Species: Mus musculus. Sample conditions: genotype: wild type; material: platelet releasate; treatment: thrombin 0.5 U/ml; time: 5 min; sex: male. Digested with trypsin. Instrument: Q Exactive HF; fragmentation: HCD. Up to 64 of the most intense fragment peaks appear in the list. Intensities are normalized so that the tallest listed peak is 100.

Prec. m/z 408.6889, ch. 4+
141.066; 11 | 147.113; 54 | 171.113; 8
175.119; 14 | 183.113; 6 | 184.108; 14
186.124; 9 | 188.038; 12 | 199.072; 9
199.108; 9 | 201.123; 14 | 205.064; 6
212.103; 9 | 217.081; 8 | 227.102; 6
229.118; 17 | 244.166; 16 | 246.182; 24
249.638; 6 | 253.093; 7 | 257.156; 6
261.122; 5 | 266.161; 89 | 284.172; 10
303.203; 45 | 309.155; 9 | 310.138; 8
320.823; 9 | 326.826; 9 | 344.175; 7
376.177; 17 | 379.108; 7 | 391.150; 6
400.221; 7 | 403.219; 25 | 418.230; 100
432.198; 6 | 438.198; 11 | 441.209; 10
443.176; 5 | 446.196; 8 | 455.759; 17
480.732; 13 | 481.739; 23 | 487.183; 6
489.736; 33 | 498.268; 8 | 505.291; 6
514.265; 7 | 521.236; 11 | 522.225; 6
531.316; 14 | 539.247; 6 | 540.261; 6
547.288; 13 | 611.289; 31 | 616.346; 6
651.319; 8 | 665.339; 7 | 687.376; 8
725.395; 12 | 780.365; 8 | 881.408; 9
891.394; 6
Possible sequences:
1. NPPETDPTEHTEHK	secure, 99%
Theoretical neutral mass: 1630.7223 Da; Mass error: +2.5 ppm; Intensity explained: 34%; Backbone bonds with an ion: 11 of 13; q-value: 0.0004; Order not shown by the fragments: N1-P2, T11-E12
Peak identities: 266.161 -> y2-H2O | 147.113 -> y1 | 489.736 -> y8²⁺ | 184.108 -> a2 | 480.732 -> y8-H2O²⁺ | 438.198 -> b4 | 521.236 -> b5-H2O | 284.172 -> y2 | 441.209 -> y7²⁺ | 326.826 -> y8³⁺ | 212.103 -> b2 | 881.408 -> y7 | 309.155 -> b3 | 651.319 -> y5 | 780.365 -> y6 | 514.265 -> y4 | 539.247 -> b5 | 443.176 -> internal-PETD